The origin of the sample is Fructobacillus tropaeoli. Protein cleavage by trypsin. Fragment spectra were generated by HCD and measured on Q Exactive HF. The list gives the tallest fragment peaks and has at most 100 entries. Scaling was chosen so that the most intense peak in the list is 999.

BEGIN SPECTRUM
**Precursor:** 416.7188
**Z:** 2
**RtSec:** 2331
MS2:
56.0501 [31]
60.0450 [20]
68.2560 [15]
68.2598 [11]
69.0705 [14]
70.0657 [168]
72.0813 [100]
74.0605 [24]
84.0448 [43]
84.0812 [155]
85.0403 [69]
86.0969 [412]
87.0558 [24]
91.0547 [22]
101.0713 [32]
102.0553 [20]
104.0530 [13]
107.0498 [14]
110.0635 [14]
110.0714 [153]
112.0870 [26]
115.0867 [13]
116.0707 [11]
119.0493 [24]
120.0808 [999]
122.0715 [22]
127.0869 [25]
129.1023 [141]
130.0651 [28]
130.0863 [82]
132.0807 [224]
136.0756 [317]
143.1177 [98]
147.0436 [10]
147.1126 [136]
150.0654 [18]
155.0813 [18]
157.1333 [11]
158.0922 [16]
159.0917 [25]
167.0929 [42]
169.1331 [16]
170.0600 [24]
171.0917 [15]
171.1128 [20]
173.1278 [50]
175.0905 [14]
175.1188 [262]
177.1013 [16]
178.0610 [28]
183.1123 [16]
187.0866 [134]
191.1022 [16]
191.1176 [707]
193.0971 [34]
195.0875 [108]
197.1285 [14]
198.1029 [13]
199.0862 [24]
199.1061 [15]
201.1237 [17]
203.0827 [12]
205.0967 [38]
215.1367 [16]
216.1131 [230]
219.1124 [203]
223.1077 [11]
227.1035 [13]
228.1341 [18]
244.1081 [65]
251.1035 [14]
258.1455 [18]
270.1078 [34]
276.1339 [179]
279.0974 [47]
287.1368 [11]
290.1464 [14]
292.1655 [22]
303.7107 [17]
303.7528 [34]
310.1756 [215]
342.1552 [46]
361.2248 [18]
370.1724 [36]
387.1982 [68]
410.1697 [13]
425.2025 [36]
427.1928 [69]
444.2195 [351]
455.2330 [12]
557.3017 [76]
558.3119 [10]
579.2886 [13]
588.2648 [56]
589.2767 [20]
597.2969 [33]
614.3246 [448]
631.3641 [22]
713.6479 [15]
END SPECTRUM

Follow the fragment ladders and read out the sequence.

For precursor m/z 416.7188 and charge 2+: neutral mass 831.423 Da.

y ions, from the C-terminus, starting at water plus a proton (19.018):
y1 175.1188: +156.1010 = R
y2 290.1464: +115.0276 = D
y3 387.1982: +97.0518 = P
y4 444.2195: +57.0213 = G
y5 557.3017: +113.0822 = L/I
y6 614.3246: +57.0229 = G
Beyond the last y ion, up to the whole peptide (MH+): 218.11 = a gap that could be A + F

b ladder from the N-terminus, baseline proton = 1.007:
b2 219.1124: +218.1051 = a gap that could be A + F
b3 276.1339: +57.0215 = G

The steps fix [gap 218.1051]GLGPDR, where a mass stands for residues that they leave open. L = Leu or Ile.

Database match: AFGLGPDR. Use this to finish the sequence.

AF accounts for the 218.1051 gap (calc. 218.106).
Its calculated mass is 831.424 Da, and the precursor gives 831.423.

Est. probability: 99%
Interpreted peaks: imm F = 120.08, a2 = 191.12, y6 = 614.32, imm L/I = 86.10, y4 = 444.22, y1 = 175.12, b2 = 219.11, b3 = 276.13, imm P = 70.07, internal GL-CO = 143.12, y5 = 557.30, y4-NH3 = 427.19, y3 = 387.20, internal FG = 205.10, y3-NH3 = 370.17, internal GPD = 270.11, y6-NH3 = 597.30, imm R-NH3 = 112.09, internal GP-CO = 127.09, internal GL = 171.11, internal GP = 155.08, internal GLG = 228.13, internal FG-CO = 177.10, y1-NH3 = 158.09, y2 = 290.15